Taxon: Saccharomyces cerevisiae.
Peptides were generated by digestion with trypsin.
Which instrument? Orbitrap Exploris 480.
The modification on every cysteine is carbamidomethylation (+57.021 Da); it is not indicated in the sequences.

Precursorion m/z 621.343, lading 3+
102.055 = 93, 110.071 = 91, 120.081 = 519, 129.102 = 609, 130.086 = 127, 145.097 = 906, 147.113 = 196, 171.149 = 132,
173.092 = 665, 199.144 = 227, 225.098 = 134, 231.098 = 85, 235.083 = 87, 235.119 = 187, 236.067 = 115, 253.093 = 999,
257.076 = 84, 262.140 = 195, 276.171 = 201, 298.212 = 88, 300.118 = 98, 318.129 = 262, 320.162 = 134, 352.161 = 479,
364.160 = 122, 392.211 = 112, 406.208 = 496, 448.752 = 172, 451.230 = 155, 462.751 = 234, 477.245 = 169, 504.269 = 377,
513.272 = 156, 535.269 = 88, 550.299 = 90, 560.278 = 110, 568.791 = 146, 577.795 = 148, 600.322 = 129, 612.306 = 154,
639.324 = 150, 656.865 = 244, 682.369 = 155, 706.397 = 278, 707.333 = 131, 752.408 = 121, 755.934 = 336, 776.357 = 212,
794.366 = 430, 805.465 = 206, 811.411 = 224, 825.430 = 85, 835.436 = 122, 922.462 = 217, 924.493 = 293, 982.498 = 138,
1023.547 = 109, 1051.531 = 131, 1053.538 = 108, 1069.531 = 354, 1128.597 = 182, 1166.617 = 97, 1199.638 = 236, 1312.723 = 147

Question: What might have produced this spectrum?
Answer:
#1 DHVVVLAGTNRPDILDK [0.99]

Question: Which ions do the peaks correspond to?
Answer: y1 at 147.113; y2 at 262.140; y10 at 1128.597; y11 at 1199.638; y11++ at 600.322; y12 at 1312.723; y12++ at 656.865; y13++ at 706.397; y14++ at 755.934; y15++ at 805.465; b2 at 253.093; b3 at 352.161; b4 at 451.230; b5 at 550.299; y1-H2O at 129.102; y1-NH3 at 130.086; b2-H2O at 235.083; a2 at 225.098; internal VVV at 298.212; imm. H at 110.071

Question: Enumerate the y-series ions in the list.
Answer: y1, y2, y10, y11, y12, y13, y14 and y15.

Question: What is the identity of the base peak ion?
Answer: The peak at m/z 253.093 belongs to b2, i.e. the first 2 residues (DH), charge 1+.

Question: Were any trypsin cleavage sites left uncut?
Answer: There are none.

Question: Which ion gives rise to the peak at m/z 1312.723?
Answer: m/z 1312.723 corresponds to y12, i.e. the last 12 residues (LAGTNRPDILDK), charge 1+.